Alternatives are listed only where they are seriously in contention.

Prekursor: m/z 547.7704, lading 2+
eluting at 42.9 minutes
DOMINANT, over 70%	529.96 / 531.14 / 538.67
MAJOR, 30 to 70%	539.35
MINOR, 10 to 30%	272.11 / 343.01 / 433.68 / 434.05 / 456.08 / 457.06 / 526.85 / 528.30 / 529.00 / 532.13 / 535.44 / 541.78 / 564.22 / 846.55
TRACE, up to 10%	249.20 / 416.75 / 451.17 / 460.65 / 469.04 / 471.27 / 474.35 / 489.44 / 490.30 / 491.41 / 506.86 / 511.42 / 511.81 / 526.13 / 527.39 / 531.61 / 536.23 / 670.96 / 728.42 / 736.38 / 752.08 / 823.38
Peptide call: FTDSLGMAPR (confidence 99%)
Modifications: none
Elemental formula: C47H75N13O15S
Calculated mass: 1093.5226 Da
Precursor mass error: +3.3 ppm
Bonds covered: 5 of 9
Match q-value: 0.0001
Assignments:
| m/z | ion |
|---|---|
| 272.11 | y2 |
| 343.01 | y3 |
| 846.55 | y8 |
| 249.20 | b2 |
| 451.17 | b4 |
| 564.22 | b5 |
| 752.08 | b7 |
| 823.38 | b8 |
| 456.08 | y4-18 |
| 538.67 | parent-18^2 |

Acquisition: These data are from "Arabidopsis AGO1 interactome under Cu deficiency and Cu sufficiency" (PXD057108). The analysed material came from Arabidopsis thaliana. Recorded for this sample: strain: Col-0; material: seedlings; time: 12 days growth; extract: Strep-Tactin affinity purification of TST-AGO1 complexes. Cleaved with trypsin. The peptide ions were fragmented by CID; the mass spectrometer was Orbitrap Fusion. The fragment scans are low resolution (about ±0.5 m/z).